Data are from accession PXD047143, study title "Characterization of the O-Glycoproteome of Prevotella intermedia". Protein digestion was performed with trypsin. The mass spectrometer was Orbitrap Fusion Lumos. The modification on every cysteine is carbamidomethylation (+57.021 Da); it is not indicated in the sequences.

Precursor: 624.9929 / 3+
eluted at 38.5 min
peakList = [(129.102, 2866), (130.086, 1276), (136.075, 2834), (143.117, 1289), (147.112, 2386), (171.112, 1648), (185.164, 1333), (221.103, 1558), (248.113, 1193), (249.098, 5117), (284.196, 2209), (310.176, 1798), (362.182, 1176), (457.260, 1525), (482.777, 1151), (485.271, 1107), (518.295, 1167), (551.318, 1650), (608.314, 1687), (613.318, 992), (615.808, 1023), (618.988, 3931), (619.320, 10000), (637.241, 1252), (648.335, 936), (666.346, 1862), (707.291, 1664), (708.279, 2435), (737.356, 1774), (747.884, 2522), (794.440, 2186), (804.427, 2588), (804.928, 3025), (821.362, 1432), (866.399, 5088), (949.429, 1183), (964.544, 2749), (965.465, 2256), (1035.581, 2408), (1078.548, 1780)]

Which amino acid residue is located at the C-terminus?
That is lysine (K).

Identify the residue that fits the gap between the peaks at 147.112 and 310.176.
The spacing comes out at 163.064. That corresponds to tyrosine (Y), residue mass 163.063.

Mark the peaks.
147.112 y1 +K | 310.176 y2 +Y | 551.318 y5 +AGL | 666.346 y6 +D | 794.440 y7 +K | 964.544 y9 +GL | 482.777 y9 2+ | 1035.581 y10 +A | 518.295 y10 2+ | 747.884 y14 2+ | 804.427 y15 2+ +L | 129.102 y1-H2O | 130.086 y1-NH3 | 648.335 y6-H2O | 248.113 b2-H2O | 249.098 b2-NH3 | 362.182 b3-NH3 | 637.241 b5-NH3 | 707.291 b6-H2O | 708.279 b6-NH3 | 821.362 b7-NH3 | 618.988 precursor-H2O 3+ | 619.320 precursor-NH3 3+ | 136.075 imm Y | 804.928 y15 2+ 13C

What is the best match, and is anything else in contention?
  QHLCDALAGLKDAGLYK (99%)
Probably mixed in: AVLVEEFTGQR, 2+, precursor 624.83. Ions: 171.112 b2 | 284.196 b3 | 608.314 y5 | 737.356 y6 | 866.399 y7 | 965.465 y8 | 1078.548 y9